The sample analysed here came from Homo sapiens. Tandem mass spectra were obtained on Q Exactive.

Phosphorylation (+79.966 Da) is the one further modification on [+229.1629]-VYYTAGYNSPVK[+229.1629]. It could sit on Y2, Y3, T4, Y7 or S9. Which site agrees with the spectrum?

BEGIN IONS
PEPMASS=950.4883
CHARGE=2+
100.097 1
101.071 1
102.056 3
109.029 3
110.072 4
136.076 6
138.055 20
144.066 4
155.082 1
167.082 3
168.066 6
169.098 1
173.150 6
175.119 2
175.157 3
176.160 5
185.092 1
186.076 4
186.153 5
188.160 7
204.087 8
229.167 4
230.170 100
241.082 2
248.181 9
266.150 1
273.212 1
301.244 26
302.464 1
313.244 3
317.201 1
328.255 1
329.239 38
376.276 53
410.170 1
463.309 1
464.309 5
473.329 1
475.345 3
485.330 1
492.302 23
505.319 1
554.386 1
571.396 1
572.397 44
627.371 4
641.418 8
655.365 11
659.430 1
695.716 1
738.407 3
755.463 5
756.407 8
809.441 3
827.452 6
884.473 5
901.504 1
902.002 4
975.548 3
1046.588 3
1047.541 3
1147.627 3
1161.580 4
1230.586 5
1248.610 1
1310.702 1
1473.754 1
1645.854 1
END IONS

The site is S9: [+229.1629]-VYYTAGYNS[+79.9663]PVK[+229.1629]. b(7) at 1047.541 and b(8) at 1161.580 can be matched with the modification on S9, but not with it on Y7. The site that agrees with b(4) at 756.407, b(5) at 827.452 and b(6) at 884.473 is S9 and not T4. The signal assigned to b(3) at 655.365, b(4) at 756.407 and b(5) at 827.452 is compatible with S9 and not with Y3.

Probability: 0.99
Assigned peaks: {"intact tag": 230.170, "y(1)": 376.276, "y(3)": 572.397, "b(1)": 329.239, "a(1)": 301.244, "b(2)": 492.302, "b(3)": 655.365, "b(4)": 756.407, "y(4)-H3PO4": 641.418, "b(5)": 827.452, "Imm-Y": 136.076, "b(6)": 884.473, "y(5)-H3PO4": 755.463, "a(2)": 464.309, "a(3)": 627.371, "b(8)": 1161.580, "b(4)-H2O": 738.407, "y(9)-H3PO4": 1147.627, "y(7)-H3PO4": 975.548, "b(5)-H2O": 809.441, "y(2)": 475.345, "y(8)-H3PO4": 1046.588, "b(7)": 1047.541, "y(11)-H3PO4": 1473.754, "y(10)-H3PO4": 1310.702, "prec-H3PO4++": 901.504, "y(3)-H2O": 554.386}